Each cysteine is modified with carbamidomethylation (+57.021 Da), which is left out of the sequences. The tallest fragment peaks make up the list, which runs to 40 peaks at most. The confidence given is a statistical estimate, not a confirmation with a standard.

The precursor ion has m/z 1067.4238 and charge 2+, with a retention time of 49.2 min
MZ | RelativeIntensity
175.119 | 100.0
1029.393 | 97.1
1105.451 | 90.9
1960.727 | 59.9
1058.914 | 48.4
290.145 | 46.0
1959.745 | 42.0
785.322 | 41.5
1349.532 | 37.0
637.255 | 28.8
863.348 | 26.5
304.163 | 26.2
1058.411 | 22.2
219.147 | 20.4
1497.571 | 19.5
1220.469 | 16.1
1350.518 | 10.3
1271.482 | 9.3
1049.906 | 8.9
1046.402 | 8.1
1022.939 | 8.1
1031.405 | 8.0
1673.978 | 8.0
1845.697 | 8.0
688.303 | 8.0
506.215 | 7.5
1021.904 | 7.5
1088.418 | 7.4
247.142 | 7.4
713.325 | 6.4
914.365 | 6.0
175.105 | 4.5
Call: FVGLACDEDNQPEMSEDR with a sodium ion in place of a proton (+21.982 Da); the site is not settled
Match probability: 90%
Other possibilities: none close
From protein: Flavodoxin-like domain-containing protein (PANT1444_LOCUS19329, A0A6T7TZC0)
Protein's organism: Phaeocystis antarctica
Peaks accounted for: y1 175.12 | a2 219.15 | b2 247.14 | y2 290.15 | b3 304.16 | y4 506.22 | y5 637.26 | b7 785.32 | y7 863.35 | b8 914.37 | b9 1029.39 | parent-H2O^2 1058.41 | parent-NH3^2 1058.91 | y9-NH3 1088.42 | y9 1105.45 | y10 1220.47 | b11 1271.48 | y11 1349.53 | b12-H2O 1350.52 | b13 1497.57 | b17 1959.75

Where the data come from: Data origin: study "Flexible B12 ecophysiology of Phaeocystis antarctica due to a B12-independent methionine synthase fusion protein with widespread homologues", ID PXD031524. Organism: Phaeocystis antarctica. Digest: trypsin. Source instrument: Q Exactive.